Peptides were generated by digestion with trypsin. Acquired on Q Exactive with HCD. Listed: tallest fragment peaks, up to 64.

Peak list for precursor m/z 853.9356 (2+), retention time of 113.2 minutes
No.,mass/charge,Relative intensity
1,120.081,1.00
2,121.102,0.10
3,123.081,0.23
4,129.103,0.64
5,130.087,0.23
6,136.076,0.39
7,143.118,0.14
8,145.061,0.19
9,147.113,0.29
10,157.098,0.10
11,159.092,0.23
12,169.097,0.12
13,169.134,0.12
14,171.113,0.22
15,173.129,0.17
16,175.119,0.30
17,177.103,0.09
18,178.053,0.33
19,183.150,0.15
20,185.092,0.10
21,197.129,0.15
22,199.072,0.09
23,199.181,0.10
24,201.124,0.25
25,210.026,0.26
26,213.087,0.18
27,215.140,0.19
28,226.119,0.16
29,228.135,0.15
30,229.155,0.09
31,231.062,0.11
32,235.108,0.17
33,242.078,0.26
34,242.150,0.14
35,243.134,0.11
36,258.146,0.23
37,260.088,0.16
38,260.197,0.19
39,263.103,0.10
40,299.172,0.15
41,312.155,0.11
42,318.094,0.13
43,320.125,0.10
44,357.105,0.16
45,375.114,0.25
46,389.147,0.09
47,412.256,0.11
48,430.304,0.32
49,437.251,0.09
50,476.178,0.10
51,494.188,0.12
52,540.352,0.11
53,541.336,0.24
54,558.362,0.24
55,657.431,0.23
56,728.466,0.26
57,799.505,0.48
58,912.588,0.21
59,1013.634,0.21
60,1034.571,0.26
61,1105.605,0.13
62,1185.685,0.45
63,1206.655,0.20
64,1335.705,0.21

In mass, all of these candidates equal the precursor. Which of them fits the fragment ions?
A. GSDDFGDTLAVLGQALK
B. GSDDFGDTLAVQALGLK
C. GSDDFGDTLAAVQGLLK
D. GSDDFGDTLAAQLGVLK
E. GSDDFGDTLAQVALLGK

Chosen: C (GSDDFGDTLAAVQGLLK).

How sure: 0.99
Ion assignments:
- 147.113: y1+
- 260.197: y2+
- 430.304: y4+
- 558.362: y5+
- 657.431: y6+
- 728.466: y7+
- 799.505: y8+
- 912.588: y9+
- 1013.634: y10+
- 1185.685: y12+
- 145.061: b2+
- 260.088: b3+
- 375.114: b4+
- 129.103: y1-H2O+
- 130.087: y1-NH3+
- 541.336: y5-NH3+
- 242.078: b3-H2O+
- 357.105: b4-H2O+
- 143.118: internal AV-CO
- 171.113: internal AV
- 197.129: internal TL-H2O
- 215.140: internal TL
- 228.135: internal VQ
- 231.062: internal DD
- 235.108: internal DF-CO
- 242.150: internal AAV
- 263.103: internal DF
- 299.172: internal AVQ
- 318.094: internal SDD
- 320.125: internal DFG
- 412.256: internal QGLL
- 120.081: imm. F